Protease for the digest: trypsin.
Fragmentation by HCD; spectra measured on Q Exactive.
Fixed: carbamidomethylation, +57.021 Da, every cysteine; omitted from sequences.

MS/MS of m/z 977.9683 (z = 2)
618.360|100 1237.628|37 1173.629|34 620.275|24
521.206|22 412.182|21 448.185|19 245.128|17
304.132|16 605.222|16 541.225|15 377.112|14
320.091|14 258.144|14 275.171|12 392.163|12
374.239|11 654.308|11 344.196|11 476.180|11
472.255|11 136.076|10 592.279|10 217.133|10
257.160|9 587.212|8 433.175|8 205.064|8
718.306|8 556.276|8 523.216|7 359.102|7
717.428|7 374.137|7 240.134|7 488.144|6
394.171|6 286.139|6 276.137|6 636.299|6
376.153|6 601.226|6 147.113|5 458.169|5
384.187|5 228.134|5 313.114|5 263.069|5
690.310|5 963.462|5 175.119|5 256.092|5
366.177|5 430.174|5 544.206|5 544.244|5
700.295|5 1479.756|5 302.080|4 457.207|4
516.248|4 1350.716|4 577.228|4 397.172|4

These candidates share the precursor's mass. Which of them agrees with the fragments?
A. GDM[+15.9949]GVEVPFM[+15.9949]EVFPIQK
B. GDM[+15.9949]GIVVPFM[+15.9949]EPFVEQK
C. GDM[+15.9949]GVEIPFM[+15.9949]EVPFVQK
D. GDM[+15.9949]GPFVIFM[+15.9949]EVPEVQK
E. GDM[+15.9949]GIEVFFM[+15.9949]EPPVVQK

GDM[+15.9949]GVEIPFM[+15.9949]EVPFVQK, choice C.

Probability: 99%
Explained peaks:
ion	m/z
y1	147.113
int. M[+15.9949]G	205.064
int. PF-CO	217.133
int. VQ	228.134
int. PF	245.128
b3-CH4SO	256.092
y2-H2O	257.160
y2-NH3	258.144
int. DM[+15.9949]	263.069
y2	275.171
int. GVE	286.139
b3-H2O	302.080
int. M[+15.9949]GV	304.132
b4-CH4SO	313.114
b3	320.091
int. VPF	344.196
b4-H2O	359.102
y3	374.239
int. M[+15.9949]EV	376.153
b4	377.112
int. PFM[+15.9949]	392.163
b5-CH4SO	412.182
int. M[+15.9949]GVE	433.175
a5	448.185
b5-H2O	458.169
int. PFVQ	472.255
b5	476.180
int. PFM[+15.9949]E	521.206
b6-CH4SO	541.225
a6	577.228
b6-H2O	587.212
b6	605.222
y5	618.360
int. PFM[+15.9949]EV	620.275
b7-CH4SO	654.308
a7	690.310
b7-H2O	700.295
y6	717.428
b7	718.306
y10-CH4SO	1173.629
y10	1237.628
y11	1350.716
y12	1479.756